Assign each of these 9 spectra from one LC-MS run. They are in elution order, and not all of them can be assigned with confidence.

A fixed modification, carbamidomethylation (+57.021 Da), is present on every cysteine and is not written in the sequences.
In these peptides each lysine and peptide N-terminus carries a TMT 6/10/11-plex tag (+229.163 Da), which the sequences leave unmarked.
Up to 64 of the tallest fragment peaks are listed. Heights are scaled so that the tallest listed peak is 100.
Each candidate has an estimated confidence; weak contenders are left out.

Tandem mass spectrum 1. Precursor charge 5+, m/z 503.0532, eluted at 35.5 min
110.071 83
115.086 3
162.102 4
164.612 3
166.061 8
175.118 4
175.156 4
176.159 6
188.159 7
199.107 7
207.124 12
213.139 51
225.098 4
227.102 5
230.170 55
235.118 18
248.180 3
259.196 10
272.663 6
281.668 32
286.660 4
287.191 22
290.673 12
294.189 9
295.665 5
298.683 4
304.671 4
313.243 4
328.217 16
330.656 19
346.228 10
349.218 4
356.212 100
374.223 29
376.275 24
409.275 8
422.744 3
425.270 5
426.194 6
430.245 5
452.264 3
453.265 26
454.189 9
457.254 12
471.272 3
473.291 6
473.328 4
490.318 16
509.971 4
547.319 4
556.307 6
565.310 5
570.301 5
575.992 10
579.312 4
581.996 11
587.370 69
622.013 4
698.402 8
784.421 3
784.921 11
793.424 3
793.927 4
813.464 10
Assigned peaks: 376.275: y1 +K; 490.318: y2 +N; 587.370: y3 +P; 294.189: y3 2+; 813.464: y5 +PE; 287.191: b1 +G; 454.189: b2 +S(ph); 473.291: y2-NH3; 698.402: y4-H2O; 356.212: b2-H3PO4; 453.265: b3-H3PO4; 295.665: b4-H3PO4 2+; 259.196: a1; 426.194: a2; 199.107: int. PE-CO; 207.124: int. PH-CO; 225.098: int. HS; 227.102: int. PE; 235.118: int. PH; 110.071: immonium H; 230.170: intact tag
Best match: GS(ph)PHSEGGKRS(ph)PEPNK [70%]; or GS(ph)PHS(ph)EGGKRSPEPNK [15%]; or GSPHS(ph)EGGKRS(ph)PEPNK [10%]
The fragments leave the site open.
Species: Homo sapiens

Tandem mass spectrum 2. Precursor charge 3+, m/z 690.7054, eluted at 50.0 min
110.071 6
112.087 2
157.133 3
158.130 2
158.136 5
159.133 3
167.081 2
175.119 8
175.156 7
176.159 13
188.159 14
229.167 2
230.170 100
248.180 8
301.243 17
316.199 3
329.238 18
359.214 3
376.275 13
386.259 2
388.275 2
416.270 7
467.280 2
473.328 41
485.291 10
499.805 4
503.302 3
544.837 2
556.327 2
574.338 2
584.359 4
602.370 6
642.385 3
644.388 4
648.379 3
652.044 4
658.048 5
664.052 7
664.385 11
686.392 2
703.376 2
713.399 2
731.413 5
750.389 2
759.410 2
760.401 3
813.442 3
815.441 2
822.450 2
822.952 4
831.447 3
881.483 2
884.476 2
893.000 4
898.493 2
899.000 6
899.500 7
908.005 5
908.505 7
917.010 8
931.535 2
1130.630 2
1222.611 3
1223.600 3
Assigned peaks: 376.275: y1 +K; 473.328: y2 +P; 602.370: y3 +E; 731.413: y4 +E; 544.837: y5 2+ +K; 644.388: y8 2+ +GAA; 329.238: b1 +V; 416.270: b2 +S; 584.359: y3-H2O; 713.399: y4-H2O; 822.450: y12-H3PO4 2+; 485.291: b3-H3PO4; 556.327: b4-H3PO4; 301.243: a1; 388.275: a2; 658.048: precursor-H3PO4 3+; 230.170: intact tag; 822.952: y12-H3PO4 2+ isotope
Best match: VSS(ph)AEGAAKEEPK [98%]
Matched intensity: 55%
Species: Homo sapiens

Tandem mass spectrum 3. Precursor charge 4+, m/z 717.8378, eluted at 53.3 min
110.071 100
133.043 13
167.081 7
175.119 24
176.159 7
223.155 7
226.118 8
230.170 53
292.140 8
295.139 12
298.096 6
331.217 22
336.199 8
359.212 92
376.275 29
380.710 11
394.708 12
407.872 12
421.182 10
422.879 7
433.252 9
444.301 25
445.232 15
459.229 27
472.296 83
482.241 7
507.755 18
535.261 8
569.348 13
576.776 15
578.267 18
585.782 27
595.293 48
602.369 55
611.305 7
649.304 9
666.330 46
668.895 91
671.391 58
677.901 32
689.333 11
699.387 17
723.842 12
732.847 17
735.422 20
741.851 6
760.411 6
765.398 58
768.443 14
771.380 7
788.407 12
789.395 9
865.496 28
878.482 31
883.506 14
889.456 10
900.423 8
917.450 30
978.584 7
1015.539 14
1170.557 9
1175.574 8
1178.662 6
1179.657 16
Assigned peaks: 175.119: y1 +R; 595.293: y5; 666.330: y6 +A; 765.398: y7 +V; 878.482: y8 +L; 1015.539: y9 +H; 1175.574: y10 +C; 788.407: b5; 394.708: b5 2+; 917.450: b6 +E; 459.229: b6 2+; 507.755: b7 2+ +P; 578.267: y5-NH3; 649.304: y6-NH3; 771.380: b5-NH3; 900.423: b6-NH3; 1170.557: b9-H3PO4; 585.782: b9-H3PO4 2+; 741.851: b12-H3PO4 2+; 760.411: a5; 889.456: a6; 226.118: int. APG; 292.140: int. PGH; 421.182: int. PGHE; 110.071: immonium H; 133.043: immonium C(cam); 230.170: intact tag
Best match: RGESEEPSS(ph)PQSLCHLVAPGHER [75%]; or RGESEEPS(ph)SPQSLCHLVAPGHER [20%]
The fragments leave the site open.
Species: Homo sapiens

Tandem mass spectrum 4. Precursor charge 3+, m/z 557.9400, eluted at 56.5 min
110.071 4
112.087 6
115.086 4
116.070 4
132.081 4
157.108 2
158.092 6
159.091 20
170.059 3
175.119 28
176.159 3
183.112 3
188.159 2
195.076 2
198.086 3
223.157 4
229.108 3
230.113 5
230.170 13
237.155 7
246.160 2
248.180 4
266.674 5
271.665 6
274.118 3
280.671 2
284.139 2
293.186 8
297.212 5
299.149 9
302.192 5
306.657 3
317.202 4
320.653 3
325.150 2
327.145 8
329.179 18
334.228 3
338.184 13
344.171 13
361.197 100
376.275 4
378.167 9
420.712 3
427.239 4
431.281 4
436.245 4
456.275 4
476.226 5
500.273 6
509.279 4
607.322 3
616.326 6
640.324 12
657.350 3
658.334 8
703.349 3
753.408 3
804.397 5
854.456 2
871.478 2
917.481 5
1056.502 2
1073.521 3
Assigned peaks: 175.119: y1 +R; 361.197: y2 +W; 476.226: y3 +D; 703.349: y5 +QV; 804.397: y6 +T; 917.481: y7 +I; 317.202: b1 +S; 237.155: b2 2+ +R; 320.653: b3 2+ +S(ph); 378.167: b4 2+ +D; 157.108: y1-H2O; 158.092: y1-NH3; 344.171: y2-NH3; 456.275: b2-NH3; 271.665: b3-H3PO4 2+; 657.350: b4-H3PO4; 329.179: b4-H3PO4 2+; 871.478: b6-H3PO4; 436.245: b6-H3PO4 2+; 500.273: b7-H3PO4 2+; 607.322: b9-H3PO4 2+; 230.113: int. TQ; 112.087: immonium R-NH3; 159.091: immonium W; 230.170: intact tag
Best match: SRS(ph)DITQVDWR [99%]
Matched intensity: 62%
Species: Homo sapiens

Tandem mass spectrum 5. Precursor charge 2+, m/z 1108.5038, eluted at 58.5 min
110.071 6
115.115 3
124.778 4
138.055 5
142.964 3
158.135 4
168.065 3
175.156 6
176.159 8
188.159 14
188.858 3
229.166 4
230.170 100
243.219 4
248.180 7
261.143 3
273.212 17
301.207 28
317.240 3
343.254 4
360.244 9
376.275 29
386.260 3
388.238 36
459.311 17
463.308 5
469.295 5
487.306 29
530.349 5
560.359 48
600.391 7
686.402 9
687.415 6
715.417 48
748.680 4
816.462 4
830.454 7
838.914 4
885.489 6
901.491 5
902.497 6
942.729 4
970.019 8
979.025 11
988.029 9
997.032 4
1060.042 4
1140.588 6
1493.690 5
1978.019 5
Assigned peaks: 376.275: y1 +K; 463.308: y2 +S; 560.359: y3 +P; 301.207: b1 +A; 388.238: b2 +S; 487.306: b3 +V; 600.391: b4 +L; 715.417: b5 +D; 816.462: b6 +T; 686.402: y5-H3PO4; 830.454: y7-H3PO4; 901.491: y8-H3PO4; 469.295: b3-H2O; 885.489: b7-H3PO4; 273.212: a1; 360.244: a2; 459.311: a3; 230.170: intact tag
Best match: ASVLDTS(ph)M(ox)SAGSGS(ph)PSK [60%]; or ASVLDTSM(ox)S(ph)AGSGS(ph)PSK [30%]
The fragments leave the site open.
Species: Homo sapiens

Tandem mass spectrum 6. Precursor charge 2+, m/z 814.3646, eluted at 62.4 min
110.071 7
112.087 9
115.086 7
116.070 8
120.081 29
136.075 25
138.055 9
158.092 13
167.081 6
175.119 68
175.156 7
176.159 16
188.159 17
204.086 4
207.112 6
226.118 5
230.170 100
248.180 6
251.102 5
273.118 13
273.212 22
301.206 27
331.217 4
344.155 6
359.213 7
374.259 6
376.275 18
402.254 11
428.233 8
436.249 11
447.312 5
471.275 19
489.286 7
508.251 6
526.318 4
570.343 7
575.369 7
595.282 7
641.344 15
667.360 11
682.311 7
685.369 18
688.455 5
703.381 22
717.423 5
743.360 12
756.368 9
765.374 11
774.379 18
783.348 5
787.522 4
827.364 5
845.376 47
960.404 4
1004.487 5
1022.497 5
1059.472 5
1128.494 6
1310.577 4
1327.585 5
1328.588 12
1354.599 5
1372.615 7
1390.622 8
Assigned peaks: 175.119: y1 +R; 508.251: y4 +FAD; 595.282: y5 +S; 682.311: y6 +S; 845.376: y7 +Y; 960.404: y8 +D; 1059.472: y9 +V; 301.206: b1 +A; 402.254: b2 +T; 783.348: b5 +S(ph)VD; 158.092: y1-NH3; 273.118: y2-NH3; 344.155: y3-NH3; 827.364: y7-H2O; 1128.494: y10-H3PO4; 471.275: b3-H3PO4; 570.343: b4-H3PO4; 685.369: b5-H3PO4; 1022.497: b8-H3PO4; 273.212: a1; 374.259: a2; 765.374: precursor-H3PO4 2+; 251.102: int. YS; 112.087: immonium R-NH3; 120.081: immonium F; 136.075: immonium Y; 230.170: intact tag
Best match: ATS(ph)VDYSSFADR [99%]
Matched intensity: 60%
Species: Homo sapiens

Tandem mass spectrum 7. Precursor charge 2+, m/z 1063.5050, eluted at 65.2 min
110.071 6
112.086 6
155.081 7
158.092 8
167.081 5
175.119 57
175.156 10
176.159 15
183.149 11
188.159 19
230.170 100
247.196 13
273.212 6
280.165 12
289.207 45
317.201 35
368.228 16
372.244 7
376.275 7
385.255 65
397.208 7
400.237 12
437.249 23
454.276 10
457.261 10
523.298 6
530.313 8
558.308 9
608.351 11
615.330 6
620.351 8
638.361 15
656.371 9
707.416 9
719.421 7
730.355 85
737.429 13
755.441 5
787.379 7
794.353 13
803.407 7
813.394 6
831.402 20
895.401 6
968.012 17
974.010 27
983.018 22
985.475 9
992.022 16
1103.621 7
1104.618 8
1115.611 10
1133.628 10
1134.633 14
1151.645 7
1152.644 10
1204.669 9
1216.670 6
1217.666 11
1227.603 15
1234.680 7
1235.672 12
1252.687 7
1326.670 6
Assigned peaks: 175.119: y1 +R; 385.255: y3 +PL; 317.201: b1 +S; 794.353: b6; 895.401: b7 +T; 158.092: y1-NH3; 368.228: y3-NH3; 454.276: y4-H3PO4; 638.361: y6-H3PO4; 737.429: y7-H3PO4; 1133.628: y11-H3PO4; 1234.680: y12-H3PO4; 400.237: b2-CH4SO; 457.261: b3-CH4SO; 558.308: b4-CH4SO; 615.330: b5-CH4SO; 730.355: b6-CH4SO; 831.402: b7-CH4SO; 985.475: b9-CH4SO; 1227.603: b11-CH4SO; 1326.670: b12-CH4SO; 289.207: a1; 397.208: int. PGLE; 112.086: immonium R-NH3; 230.170: intact tag
Best match: SM(ox)GTGDTPGLEVPSS(ph)PLR [85%]
Matched intensity: 59%
Species: Homo sapiens

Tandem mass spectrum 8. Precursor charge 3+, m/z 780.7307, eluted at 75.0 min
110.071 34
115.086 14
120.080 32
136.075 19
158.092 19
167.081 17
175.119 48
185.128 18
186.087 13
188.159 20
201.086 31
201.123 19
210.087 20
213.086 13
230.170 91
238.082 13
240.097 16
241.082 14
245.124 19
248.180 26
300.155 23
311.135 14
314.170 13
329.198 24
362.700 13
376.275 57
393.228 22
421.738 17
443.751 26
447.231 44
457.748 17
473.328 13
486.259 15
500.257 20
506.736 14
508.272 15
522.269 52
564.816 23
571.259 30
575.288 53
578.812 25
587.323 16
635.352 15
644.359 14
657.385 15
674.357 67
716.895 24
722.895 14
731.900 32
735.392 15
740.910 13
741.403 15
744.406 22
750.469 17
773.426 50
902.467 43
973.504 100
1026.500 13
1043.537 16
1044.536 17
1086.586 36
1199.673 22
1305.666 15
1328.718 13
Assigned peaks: 175.119: y1 +R; 447.231: y4 +GQS; 575.288: y5 +Q; 674.357: y6 +V; 773.426: y7 +V; 902.467: y8 +E; 973.504: y9 +A; 1086.586: y10 +L; 1199.673: y11 +L; 1328.718: y12 +E; 506.736: b6 2+; 571.259: b7 2+ +E; 158.092: y1-NH3; 245.124: y2-NH3; 657.385: b4-H3PO4; 329.198: b4-H3PO4 2+; 393.228: b5-H3PO4 2+; 457.748: b6-H3PO4 2+; 1043.537: b7-H3PO4; 522.269: b7-H3PO4 2+; 578.812: b8-H3PO4 2+; 635.352: b9-H3PO4 2+; 735.392: b11-H3PO4 2+; 185.128: int. LA; 186.087: int. QG; 201.086: int. AE; 300.155: int. AEV; 314.170: int. LAE; 230.170: intact tag; 1044.536: b7-H3PO4 isotope
Best match: T(ph)RTSQEELLAEVVQGQSR [45%]; or TRTS(ph)QEELLAEVVQGQSR [40%]; or TRT(ph)SQEELLAEVVQGQSR [15%]
The fragments leave the site open.
Species: Homo sapiens

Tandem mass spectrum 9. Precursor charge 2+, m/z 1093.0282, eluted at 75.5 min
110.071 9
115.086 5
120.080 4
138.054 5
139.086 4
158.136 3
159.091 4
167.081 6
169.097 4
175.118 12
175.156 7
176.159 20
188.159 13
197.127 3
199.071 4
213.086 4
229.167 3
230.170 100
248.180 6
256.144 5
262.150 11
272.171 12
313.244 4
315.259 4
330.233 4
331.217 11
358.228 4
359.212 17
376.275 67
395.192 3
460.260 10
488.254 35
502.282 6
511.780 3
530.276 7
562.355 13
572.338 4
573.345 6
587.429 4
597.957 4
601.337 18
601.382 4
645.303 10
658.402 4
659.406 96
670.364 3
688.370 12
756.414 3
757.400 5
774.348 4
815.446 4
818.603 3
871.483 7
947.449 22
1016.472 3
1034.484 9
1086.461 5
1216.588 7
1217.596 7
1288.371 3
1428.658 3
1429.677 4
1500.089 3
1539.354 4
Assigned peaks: 376.275: y1 +K; 562.355: y2 +W; 659.406: y3 +P; 871.483: y5 +PD; 359.212: b1 +E; 488.254: b2 +E; 601.337: b3 +L; 688.370: b4 +S; 947.449: b7 +SGD; 1034.484: b8 +S; 670.364: b4-H2O; 1016.472: b8-H2O; 1216.588: b10-H3PO4; 1428.658: b12-H3PO4; 331.217: a1; 460.260: a2; 573.345: a3; 213.086: int. PD; 159.091: immonium W; 230.170: intact tag; 1217.596: b10-H3PO4 isotope
Best match: EELSSGDSLS(ph)PDPWK [98%]
Matched intensity: 65%
Species: Homo sapiens

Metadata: Taxon: Homo sapiens. Four biliary tract cancer cell lines were treated with the LAT1-specific inhibitor JPH203 to examine changes in protein expression and phosphorylation signalling. Treated and control samples of each cell line were labelled with tandem mass tags and analysed as whole proteome and as IMAC-enriched phosphoproteome, each labelled set split into several fractions. Sample conditions: strain: KKU-100; material: biliary tract cancer cells; extract: IMAC phosphopeptide enrichment. Enzyme used for proteolysis: trypsin. Tandem mass spectra were obtained on Q Exactive.